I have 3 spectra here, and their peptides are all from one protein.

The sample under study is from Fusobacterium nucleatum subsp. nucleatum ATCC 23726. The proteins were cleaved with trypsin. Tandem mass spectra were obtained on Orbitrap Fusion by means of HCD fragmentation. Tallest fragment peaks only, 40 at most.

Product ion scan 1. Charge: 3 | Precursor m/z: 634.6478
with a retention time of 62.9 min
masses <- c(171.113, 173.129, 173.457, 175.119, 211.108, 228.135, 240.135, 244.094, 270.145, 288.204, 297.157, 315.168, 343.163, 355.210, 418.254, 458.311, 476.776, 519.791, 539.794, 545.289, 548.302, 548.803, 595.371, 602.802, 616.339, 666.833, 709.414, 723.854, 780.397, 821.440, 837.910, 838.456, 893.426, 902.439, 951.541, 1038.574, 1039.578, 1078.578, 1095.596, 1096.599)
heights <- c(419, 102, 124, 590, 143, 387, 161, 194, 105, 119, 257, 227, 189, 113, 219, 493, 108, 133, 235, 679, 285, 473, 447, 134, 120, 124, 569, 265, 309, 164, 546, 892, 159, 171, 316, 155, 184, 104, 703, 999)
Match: VQDLNQN[Deamidated]GLTGDIDSRR
Match confidence: confident
Not ruled out: nothing close
Fragment ions: y1 (175.12); b2-17 (211.11); b2 (228.14); a3 (315.17); b3 (343.16); y3 (418.25); y10^2 (545.29); y11^2 (602.80); y12^2 (666.83); y13^2 (723.85); y14^2 (780.40); y15^2 (837.91); y16-17^2 (893.43); y8-17 (902.44)

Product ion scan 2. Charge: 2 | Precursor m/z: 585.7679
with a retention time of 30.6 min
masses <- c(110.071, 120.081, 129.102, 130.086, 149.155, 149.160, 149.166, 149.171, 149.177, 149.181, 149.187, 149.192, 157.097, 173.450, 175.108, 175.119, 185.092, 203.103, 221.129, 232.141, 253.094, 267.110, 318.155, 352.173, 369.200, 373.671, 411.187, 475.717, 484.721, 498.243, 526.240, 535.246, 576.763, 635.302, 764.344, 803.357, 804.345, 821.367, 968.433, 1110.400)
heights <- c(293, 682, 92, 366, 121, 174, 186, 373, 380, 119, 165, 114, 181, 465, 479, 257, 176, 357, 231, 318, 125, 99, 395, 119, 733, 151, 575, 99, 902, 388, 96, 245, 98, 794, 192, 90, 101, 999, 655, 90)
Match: TTFGEHEHGR
Match confidence: confident
Not ruled out: nothing close
Fragment ions: imm H (110.07); imm F (120.08); a2 (175.11); y1 (175.12); b2-18 (185.09); b2 (203.10); y2 (232.14); int EH (267.11); y5^2 (318.16); y3-17 (352.17); y3 (369.20); y6-18^2 (373.67); y7^2 (411.19); y8-18^2 (475.72); y8^2 (484.72); y4 (498.24); y9-18^2 (526.24); y9^2 (535.25); precursor-18^2 (576.76); y5 (635.30); y6 (764.34); y7-18 (803.36); y7-17 (804.35); y7 (821.37); y8 (968.43)

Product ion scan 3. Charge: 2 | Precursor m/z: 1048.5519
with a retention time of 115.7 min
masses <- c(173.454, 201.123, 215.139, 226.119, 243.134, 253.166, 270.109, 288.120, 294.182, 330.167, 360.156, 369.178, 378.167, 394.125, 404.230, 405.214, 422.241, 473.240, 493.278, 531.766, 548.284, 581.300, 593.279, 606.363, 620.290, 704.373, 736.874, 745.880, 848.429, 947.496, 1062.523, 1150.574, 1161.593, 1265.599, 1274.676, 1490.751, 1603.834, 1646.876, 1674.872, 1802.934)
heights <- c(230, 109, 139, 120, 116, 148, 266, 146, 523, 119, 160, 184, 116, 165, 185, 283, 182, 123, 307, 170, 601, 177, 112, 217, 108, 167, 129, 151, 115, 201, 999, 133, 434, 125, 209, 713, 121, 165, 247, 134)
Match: LRYDGVSGVDVLTDLAQFK
Match confidence: confident
Not ruled out: nothing close
Fragment ions: int LT (215.14); b2-17 (253.17); y2 (294.18); int LTD (330.17); y3-18 (404.23); y3-17 (405.21); y3 (422.24); y4 (493.28); b10^2 (531.77); b4 (548.28); b11^2 (581.30); y5 (606.36); b6 (704.37); b14-18^2 (736.87); b14^2 (745.88); b8 (848.43); b9 (947.50); b10 (1062.52); b11 (1161.59); b12 (1274.68); b14 (1490.75); b15 (1603.83); a16 (1646.88); b16 (1674.87); b17 (1802.93)

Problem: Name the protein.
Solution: Outer membrane protein transport protein, Ompp1/FadL/TodX family (HMPREF0397_0080, D5RA45).

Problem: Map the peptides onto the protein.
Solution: LRYDGVSGVDVLTDLAQFK (116-134), VQDLNQNGLTGDIDSRR (244-260), TTFGEHEHGR (367-376).

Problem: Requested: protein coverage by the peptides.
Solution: Sequence coverage: 46/483 residues, 10%.